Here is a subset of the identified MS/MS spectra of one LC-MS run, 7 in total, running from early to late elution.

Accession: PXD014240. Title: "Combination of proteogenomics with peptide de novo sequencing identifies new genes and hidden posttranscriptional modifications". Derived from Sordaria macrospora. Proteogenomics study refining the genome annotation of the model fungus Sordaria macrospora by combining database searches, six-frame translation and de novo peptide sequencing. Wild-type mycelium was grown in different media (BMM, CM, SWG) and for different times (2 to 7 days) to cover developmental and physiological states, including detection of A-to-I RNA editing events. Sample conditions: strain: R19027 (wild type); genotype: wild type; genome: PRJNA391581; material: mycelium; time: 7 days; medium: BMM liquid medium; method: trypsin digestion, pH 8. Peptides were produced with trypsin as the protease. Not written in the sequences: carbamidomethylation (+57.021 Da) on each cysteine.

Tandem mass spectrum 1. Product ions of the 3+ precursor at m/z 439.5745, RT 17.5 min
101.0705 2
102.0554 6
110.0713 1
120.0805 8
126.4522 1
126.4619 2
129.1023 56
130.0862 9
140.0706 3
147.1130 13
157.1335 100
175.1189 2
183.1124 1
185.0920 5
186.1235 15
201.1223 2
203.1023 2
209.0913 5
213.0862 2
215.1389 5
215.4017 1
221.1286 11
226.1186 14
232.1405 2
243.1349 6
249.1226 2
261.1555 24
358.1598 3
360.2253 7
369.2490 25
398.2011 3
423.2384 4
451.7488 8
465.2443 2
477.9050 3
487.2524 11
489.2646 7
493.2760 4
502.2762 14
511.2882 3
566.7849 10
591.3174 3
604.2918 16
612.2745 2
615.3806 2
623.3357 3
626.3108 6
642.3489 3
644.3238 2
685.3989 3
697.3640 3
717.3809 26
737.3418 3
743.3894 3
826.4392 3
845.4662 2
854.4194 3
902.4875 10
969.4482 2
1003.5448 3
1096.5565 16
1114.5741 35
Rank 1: ALETGKLDEVNK 0.99
PTMs: none
Formula: C56H97N15O21
Precursor mass error: +2.5 ppm
Measured neutral mass: 1315.702 Da
Ion assignments:
* 147.1130 = y1
* 261.1555 = y2
* 360.2253 = y3
* 489.2646 = y4
* 604.2918 = y5
* 717.3809 = y6
* 845.4662 = y7
* 423.2384 = y7^2+
* 902.4875 = y8
* 451.7488 = y8^2+
* 1003.5448 = y9
* 502.2762 = y9^2+
* 566.7849 = y10^2+
* 623.3357 = y11^2+
* 129.1023 = y1-H2O
* 130.0862 = y1-NH3
* 493.2760 = y9-H2O^2+
* 1114.5741 = y10-H2O
* 157.1335 = a2
* 186.1235 = internal GK
* 215.1389 = internal LE-CO
* 243.1349 = internal LE
* 358.1598 = internal LDE
* 102.0554 = imm(E)

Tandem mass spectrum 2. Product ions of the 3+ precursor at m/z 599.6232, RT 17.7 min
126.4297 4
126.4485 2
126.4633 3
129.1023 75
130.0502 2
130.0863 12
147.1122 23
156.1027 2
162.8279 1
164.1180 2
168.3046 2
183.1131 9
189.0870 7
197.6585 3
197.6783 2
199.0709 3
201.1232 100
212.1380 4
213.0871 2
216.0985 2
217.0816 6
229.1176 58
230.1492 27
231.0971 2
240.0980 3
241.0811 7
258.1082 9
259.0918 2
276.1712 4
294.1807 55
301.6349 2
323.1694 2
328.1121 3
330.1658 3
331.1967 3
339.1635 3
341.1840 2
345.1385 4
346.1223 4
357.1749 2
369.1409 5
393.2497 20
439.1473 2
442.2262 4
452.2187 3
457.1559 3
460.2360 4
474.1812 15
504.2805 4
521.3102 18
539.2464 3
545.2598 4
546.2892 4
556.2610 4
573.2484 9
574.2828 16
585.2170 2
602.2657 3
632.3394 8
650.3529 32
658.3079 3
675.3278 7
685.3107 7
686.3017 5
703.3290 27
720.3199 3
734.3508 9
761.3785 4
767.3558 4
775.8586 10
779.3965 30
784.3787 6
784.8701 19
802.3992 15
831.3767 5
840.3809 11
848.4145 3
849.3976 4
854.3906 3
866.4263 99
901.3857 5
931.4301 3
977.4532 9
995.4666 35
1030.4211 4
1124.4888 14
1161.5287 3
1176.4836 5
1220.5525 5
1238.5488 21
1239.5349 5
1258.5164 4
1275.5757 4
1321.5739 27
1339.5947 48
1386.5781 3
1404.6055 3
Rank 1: VETKTNEESEEQVFK 0.99
PTMs: none
Formula: C76H121N19O31
Precursor mass error: +0.1 ppm
Measured neutral mass: 1795.848 Da
Ion assignments:
* 147.1122 = y1
* 294.1807 = y2
* 393.2497 = y3
* 521.3102 = y4
* 650.3529 = y5
* 779.3965 = y6
* 866.4263 = y7
* 995.4666 = y8
* 1238.5488 = y10
* 1339.5947 = y11
* 734.3508 = y12^2+
* 784.8701 = y13^2+
* 849.3976 = y14^2+
* 229.1176 = b2
* 330.1658 = b3
* 802.3992 = b7
* 931.4301 = b8
* 1404.6055 = b12
* 129.1023 = y1-H2O
* 130.0863 = y1-NH3
* 276.1712 = y2-H2O
* 504.2805 = y4-NH3
* 632.3394 = y5-H2O
* 761.3785 = y6-H2O
* 848.4145 = y7-H2O
* 977.4532 = y8-H2O
* 1220.5525 = y10-H2O
* 1321.5739 = y11-H2O
* 775.8586 = y13-H2O^2+
* 840.3809 = y14-H2O^2+
* 784.3787 = b7-H2O
* 1386.5781 = b12-H2O
* 201.1232 = a2
* 189.0870 = internal ES-CO
* 199.0709 = internal ES-H2O
* 212.1380 = internal TK-H2O
* 213.0871 = internal ET-H2O
* 216.0985 = internal TN
* 217.0816 = internal ES
* 230.1492 = internal TK
* 231.0971 = internal ET
* 240.0980 = internal EQ-H2O
* 241.0811 = internal EE-H2O
* 258.1082 = internal EQ
* 259.0918 = internal EE
* 328.1121 = internal EES-H2O
* 331.1967 = internal TKT
* 339.1635 = internal EQV-H2O
* 345.1385 = internal TNE
* 346.1223 = internal EES
* 357.1749 = internal EQV
* 460.2360 = internal ETKT
* 474.1812 = internal TNEE

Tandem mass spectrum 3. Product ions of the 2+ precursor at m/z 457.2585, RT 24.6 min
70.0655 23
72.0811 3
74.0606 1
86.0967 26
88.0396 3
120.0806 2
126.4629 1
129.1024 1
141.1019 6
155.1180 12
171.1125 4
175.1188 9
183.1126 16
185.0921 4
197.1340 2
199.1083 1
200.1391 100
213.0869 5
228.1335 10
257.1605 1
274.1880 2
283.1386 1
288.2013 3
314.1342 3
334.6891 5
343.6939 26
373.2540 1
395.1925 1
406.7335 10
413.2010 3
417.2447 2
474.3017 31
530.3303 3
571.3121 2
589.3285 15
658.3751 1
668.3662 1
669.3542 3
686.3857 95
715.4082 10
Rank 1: NIPDTVVR 0.99
PTMs: none
Formula: C39H68N12O13
Precursor mass error: -0.5 ppm
Measured neutral mass: 912.502 Da
Ion assignments:
* 175.1188 = y1
* 274.1880 = y2
* 373.2540 = y3
* 474.3017 = y4
* 589.3285 = y5
* 686.3857 = y6
* 343.6939 = y6^2+
* 228.1335 = b2
* 257.1605 = y2-NH3
* 571.3121 = y5-H2O
* 668.3662 = y6-H2O
* 669.3542 = y6-NH3
* 334.6891 = y6-H2O^2+
* 200.1391 = a2
* 185.0921 = internal PD-CO
* 213.0869 = internal PD
* 314.1342 = internal PDT
* 413.2010 = internal PDTV
* 70.0655 = imm(P)
* 72.0811 = imm(V)
* 74.0606 = imm(T)
* 86.0967 = imm(L/I)
* 88.0396 = imm(D)

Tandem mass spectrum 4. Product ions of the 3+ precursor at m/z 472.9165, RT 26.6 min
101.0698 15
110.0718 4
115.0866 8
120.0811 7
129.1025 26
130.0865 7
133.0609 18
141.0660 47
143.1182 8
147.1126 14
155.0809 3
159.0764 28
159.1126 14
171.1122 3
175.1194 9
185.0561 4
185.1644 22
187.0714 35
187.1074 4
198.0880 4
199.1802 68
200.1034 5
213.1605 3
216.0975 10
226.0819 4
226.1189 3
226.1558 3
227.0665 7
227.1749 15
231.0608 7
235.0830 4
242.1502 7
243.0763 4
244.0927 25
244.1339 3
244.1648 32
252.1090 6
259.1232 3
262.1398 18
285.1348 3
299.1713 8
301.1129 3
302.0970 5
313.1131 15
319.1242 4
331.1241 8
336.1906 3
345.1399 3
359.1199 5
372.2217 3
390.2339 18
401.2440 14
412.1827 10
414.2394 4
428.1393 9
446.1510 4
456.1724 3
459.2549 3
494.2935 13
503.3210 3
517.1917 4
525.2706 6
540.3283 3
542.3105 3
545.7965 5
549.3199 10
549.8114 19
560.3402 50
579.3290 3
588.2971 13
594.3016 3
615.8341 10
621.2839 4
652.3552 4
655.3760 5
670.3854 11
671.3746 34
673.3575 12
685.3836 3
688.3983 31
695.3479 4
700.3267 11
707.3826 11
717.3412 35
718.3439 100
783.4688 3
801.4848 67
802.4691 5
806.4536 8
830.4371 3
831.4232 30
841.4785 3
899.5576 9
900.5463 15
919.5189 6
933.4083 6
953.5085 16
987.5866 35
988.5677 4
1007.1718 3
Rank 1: ADDQSVIQGLKDK 0.99
PTMs: none
Formula: C59H101N17O23
Precursor mass error: +1.4 ppm
Measured neutral mass: 1415.728 Da
Ion assignments:
* 147.1126 = y1
* 262.1398 = y2
* 390.2339 = y3
* 503.3210 = y4
* 560.3402 = y5
* 688.3983 = y6
* 801.4848 = y7
* 401.2440 = y7^2+
* 900.5463 = y8
* 987.5866 = y9
* 494.2935 = y9^2+
* 615.8341 = y11^2+
* 673.3575 = y12^2+
* 187.0714 = b2
* 302.0970 = b3
* 517.1917 = b5
* 129.1025 = y1-H2O
* 130.0865 = y1-NH3
* 244.1339 = y2-H2O
* 372.2217 = y3-H2O
* 187.1074 = y3-NH3^2+
* 670.3854 = y6-H2O
* 671.3746 = y6-NH3
* 336.1906 = y6-NH3^2+
* 783.4688 = y7-H2O
* 549.3199 = y10-H2O^2+
* 549.8114 = y10-NH3^2+
* 159.0764 = a2
* 299.1713 = internal IQG
* 313.1131 = internal DQS-H2O
* 331.1241 = internal DQS
* 359.1199 = internal DDQ
* 446.1510 = internal DDQS
* 101.0698 = imm(Q)

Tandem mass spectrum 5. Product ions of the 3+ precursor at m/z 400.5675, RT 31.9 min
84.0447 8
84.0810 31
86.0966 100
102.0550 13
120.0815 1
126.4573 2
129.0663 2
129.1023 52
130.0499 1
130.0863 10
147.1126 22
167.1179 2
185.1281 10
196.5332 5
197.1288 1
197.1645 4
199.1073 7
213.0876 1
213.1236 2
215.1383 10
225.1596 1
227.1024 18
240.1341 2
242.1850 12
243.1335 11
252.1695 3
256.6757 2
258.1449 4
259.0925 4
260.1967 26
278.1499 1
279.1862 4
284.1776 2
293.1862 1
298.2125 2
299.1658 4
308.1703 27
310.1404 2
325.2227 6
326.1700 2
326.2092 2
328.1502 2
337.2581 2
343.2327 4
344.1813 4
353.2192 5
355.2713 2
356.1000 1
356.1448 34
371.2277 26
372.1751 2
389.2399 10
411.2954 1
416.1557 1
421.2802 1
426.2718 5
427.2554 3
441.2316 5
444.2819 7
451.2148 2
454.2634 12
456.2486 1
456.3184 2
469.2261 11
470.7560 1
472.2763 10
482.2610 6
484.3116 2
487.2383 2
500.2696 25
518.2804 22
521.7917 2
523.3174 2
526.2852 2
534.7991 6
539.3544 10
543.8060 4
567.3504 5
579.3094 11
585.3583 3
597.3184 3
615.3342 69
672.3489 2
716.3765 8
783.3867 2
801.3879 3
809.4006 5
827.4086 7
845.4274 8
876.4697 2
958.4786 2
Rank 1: IKIETPEELK 0.99
PTMs: none
Formula: C54H94N12O18
Precursor mass error: -0.2 ppm
Measured neutral mass: 1198.681 Da
Ion assignments:
* 147.1126 = y1
* 260.1967 = y2
* 389.2399 = y3
* 518.2804 = y4
* 615.3342 = y5
* 308.1703 = y5^2+
* 716.3765 = y6
* 845.4274 = y7
* 543.8060 = y9^2+
* 242.1850 = b2
* 355.2713 = b3
* 484.3116 = b4
* 585.3583 = b5
* 293.1862 = b5^2+
* 470.7560 = b8^2+
* 129.1023 = y1-H2O
* 130.0863 = y1-NH3
* 371.2277 = y3-H2O
* 500.2696 = y4-H2O
* 597.3184 = y5-H2O
* 299.1658 = y5-H2O^2+
* 827.4086 = y7-H2O
* 534.7991 = y9-H2O^2+
* 225.1596 = b2-NH3
* 337.2581 = b3-H2O
* 567.3504 = b5-H2O
* 284.1776 = b5-H2O^2+
* 456.3184 = a4
* 199.1073 = internal TP
* 215.1383 = internal IE-CO
* 227.1024 = internal PE
* 243.1335 = internal IE
* 259.0925 = internal EE
* 310.1404 = internal ETP-H2O
* 326.1700 = internal IET-H2O
* 328.1502 = internal ETP
* 344.1813 = internal IET
* 356.1448 = internal PEE
* 372.1751 = internal EEL
* 441.2316 = internal IETP
* 469.2261 = internal PEEL
* 472.2763 = internal KIET
* 84.0447 = imm(E-H2O)
* 84.0810 = imm(K-NH3)
* 86.0966 = imm(L/I)
* 102.0550 = imm(E)

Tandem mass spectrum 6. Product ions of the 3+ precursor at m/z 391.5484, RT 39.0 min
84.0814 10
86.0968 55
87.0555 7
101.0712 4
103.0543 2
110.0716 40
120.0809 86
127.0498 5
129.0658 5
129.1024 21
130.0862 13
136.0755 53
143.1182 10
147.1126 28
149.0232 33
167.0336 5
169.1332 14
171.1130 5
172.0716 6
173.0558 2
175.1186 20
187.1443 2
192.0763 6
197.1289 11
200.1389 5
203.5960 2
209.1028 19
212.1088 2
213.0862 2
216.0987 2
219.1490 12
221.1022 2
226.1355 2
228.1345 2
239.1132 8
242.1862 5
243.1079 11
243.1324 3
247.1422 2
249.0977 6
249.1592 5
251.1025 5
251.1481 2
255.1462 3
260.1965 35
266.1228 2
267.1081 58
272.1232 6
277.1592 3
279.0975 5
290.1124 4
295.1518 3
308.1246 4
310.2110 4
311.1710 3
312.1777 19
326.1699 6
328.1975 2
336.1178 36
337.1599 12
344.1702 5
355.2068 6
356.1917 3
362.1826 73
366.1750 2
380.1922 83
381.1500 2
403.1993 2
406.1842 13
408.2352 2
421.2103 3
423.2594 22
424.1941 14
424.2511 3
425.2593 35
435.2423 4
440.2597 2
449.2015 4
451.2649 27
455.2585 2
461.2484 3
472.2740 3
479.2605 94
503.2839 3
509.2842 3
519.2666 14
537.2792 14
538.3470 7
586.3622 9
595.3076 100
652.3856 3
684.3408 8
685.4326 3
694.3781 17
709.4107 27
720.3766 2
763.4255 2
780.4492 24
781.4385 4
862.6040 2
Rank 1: HELVVGDYLK 0.99
PTMs: none
Formula: C54H85N13O16
Precursor mass error: -0.3 ppm
Measured neutral mass: 1171.623 Da
Ion assignments:
* 147.1126 = y1
* 260.1965 = y2
* 423.2594 = y3
* 595.3076 = y5
* 694.3781 = y6
* 267.1081 = b2
* 380.1922 = b3
* 479.2605 = b4
* 129.1024 = y1-H2O
* 130.0862 = y1-NH3
* 242.1862 = y2-H2O
* 509.2842 = y9-H2O^2+
* 249.0977 = b2-H2O
* 362.1826 = b3-H2O
* 461.2484 = b4-H2O
* 239.1132 = a2
* 451.2649 = a4
* 173.0558 = internal GD
* 243.1324 = internal EL
* 251.1025 = internal DY-CO
* 272.1232 = internal VGD
* 279.0975 = internal DY
* 336.1178 = internal GDY
* 449.2015 = internal GDYL
* 84.0814 = imm(K-NH3)
* 86.0968 = imm(L/I)
* 110.0716 = imm(H)
* 136.0755 = imm(Y)

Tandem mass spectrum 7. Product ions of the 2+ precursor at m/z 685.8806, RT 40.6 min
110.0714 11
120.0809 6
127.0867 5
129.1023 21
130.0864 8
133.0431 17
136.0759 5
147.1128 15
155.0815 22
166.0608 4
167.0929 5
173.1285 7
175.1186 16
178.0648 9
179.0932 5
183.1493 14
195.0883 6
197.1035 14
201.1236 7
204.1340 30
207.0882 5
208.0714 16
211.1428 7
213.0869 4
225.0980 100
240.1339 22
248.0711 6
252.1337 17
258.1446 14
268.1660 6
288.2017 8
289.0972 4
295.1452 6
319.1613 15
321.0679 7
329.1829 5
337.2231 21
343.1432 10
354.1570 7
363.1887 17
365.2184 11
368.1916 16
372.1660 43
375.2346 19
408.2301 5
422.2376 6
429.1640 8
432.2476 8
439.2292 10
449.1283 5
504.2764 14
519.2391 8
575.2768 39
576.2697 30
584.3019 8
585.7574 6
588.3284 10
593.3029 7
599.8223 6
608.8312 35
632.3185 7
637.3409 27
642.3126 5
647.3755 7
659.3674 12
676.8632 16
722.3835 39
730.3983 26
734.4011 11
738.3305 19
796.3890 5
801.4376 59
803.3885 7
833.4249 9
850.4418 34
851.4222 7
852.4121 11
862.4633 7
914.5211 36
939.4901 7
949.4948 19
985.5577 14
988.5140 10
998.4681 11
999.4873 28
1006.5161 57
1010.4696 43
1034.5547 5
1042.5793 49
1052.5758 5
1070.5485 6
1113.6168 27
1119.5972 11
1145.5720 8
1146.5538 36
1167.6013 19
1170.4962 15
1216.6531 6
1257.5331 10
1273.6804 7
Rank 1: KEQAKSPQWLR 0.90
PTMs: none
Formula: C61H99N19O17
Precursor mass error: +0.0 ppm
Measured neutral mass: 1369.747 Da
Ion assignments:
* 175.1186 = y1
* 288.2017 = y2
* 914.5211 = y7
* 985.5577 = y8
* 1113.6168 = y9
* 258.1446 = b2
* 240.1339 = b2-H2O
* 368.1916 = b3-H2O
* 439.2292 = b4-H2O
Probable second peptide in the scan: SHFFLYPDSEK/2 at m/z 685.32, with y1 147.1128, b2 225.0980, y3 363.1887, b3 372.1660, b5 632.3185, y6 738.3305